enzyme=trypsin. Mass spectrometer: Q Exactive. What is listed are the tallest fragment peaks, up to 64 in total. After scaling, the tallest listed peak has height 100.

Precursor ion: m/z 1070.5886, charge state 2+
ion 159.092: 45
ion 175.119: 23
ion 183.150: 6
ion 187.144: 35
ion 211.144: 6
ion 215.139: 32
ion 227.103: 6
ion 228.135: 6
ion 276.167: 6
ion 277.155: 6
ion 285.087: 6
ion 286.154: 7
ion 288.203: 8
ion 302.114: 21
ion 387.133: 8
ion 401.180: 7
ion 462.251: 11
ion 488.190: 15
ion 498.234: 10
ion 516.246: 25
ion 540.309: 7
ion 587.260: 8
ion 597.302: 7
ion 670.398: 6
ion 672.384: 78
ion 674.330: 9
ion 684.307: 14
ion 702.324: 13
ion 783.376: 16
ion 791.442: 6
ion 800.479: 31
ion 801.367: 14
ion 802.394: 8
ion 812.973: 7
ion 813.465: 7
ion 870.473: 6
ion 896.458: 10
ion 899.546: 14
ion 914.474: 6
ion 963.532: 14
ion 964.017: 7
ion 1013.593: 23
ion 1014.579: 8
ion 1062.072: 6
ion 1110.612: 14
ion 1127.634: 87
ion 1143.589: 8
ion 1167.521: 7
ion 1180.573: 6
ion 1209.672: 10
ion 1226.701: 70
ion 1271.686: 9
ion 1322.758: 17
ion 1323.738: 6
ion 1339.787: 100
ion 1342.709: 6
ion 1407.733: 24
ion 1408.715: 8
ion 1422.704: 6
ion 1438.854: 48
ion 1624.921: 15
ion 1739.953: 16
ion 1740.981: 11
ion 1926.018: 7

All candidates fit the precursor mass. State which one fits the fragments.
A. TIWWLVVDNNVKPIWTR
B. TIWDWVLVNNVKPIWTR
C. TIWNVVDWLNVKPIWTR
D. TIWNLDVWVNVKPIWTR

Answer B: TIWDWVLVNNVKPIWTR. The b and y ion matches total 13 for A, 20 for B, 13 for C and 13 for D.

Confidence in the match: 99%
Peak identities: 159.092 (Imm-W); 175.119 (y1); 183.150 (internal-PI-CO); 187.144 (a2); 211.144 (internal-PI); 215.139 (b2); 276.167 (y2); 286.154 (internal-WV); 302.114 (internal-WD); 401.180 (internal-DWV); 462.251 (y3); 488.190 (internal-WDW); 498.234 (b4-H2O); 516.246 (b4); 587.260 (internal-WDWV); 670.398 (y11++); 672.384 (y5); 674.330 (a5); 684.307 (b5-H2O); 702.324 (b5); 783.376 (b6-H2O); 800.479 (y6); 812.973 (y13++); 896.458 (b7-H2O); 899.546 (y7); 914.474 (b7); 963.532 (y15++); 1013.593 (y8); 1062.072 (prec-NH3++); 1110.612 (y9-NH3); 1127.634 (y9); 1209.672 (y10-NH3); 1226.701 (y10); 1322.758 (y11-NH3); 1339.787 (y11); 1438.854 (y12); 1624.921 (y13); 1739.953 (y14)